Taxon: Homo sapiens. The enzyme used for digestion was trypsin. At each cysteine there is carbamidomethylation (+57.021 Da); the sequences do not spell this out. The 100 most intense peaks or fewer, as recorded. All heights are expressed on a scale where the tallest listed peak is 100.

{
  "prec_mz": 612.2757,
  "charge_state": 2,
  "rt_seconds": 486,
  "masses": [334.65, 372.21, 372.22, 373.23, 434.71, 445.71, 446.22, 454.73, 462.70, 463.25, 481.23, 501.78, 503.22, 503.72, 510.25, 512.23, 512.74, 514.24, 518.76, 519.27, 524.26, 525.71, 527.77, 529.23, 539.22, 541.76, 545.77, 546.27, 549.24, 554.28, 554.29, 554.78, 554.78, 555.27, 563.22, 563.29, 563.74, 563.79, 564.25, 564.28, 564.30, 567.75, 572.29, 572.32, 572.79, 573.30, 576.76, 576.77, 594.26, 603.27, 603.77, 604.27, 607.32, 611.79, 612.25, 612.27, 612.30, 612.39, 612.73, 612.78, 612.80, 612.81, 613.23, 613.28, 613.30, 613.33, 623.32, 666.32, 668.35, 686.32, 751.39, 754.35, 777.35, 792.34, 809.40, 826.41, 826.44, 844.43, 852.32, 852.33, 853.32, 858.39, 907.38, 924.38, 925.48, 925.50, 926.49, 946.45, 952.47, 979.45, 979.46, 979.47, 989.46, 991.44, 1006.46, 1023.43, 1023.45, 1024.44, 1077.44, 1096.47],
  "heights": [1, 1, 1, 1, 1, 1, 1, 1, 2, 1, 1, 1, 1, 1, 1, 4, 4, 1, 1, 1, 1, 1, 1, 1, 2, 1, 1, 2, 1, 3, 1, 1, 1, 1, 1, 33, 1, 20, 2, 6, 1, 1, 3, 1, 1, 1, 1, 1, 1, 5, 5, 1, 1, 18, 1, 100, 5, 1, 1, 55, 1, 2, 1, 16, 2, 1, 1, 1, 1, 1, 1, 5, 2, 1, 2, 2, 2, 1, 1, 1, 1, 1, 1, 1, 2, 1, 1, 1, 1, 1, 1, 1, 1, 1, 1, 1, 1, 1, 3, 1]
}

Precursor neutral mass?
Neutral mass = 2 × (m/z − 1.00728) = 1222.537 Da.

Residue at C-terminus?
K (lysine).

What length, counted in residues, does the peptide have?
Residue count: 10.

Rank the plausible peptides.
AEVDNRS[Phospho]PQK - almost certain, 99%

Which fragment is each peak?
372.22 = y_3; 539.22 = y_4; 924.38 = y_7; 462.70 = y_7++; 1023.45 = y_8; 512.23 = y_8++; 576.76 = y_9++; 529.23 = b_5; 852.33 = b_7; 1077.44 = b_9; 792.34 = y_6-NH3; 826.41 = y_7-H3PO4; 907.38 = y_7-NH3; 925.48 = y_8-H3PO4; 463.25 = y_8-H3PO4++; 503.22 = y_8-H2O++; 503.72 = y_8-NH3++; 527.77 = y_9-H3PO4++; 567.75 = y_9-H2O++; 334.65 = b_6-NH3++; 754.35 = b_7-H3PO4; 979.46 = b_9-H3PO4; 563.29 = parent-H3PO4++; 603.27 = parent-H2O++; 603.77 = parent-NH3++; 612.27 = parent++; 512.74 = y_8++ 13C; 563.79 = parent-H3PO4++ 13C; 564.28 = parent-H3PO4++ 13C2; 604.27 = parent-NH3++ 13C; 926.49 = y_8-H3PO4 13C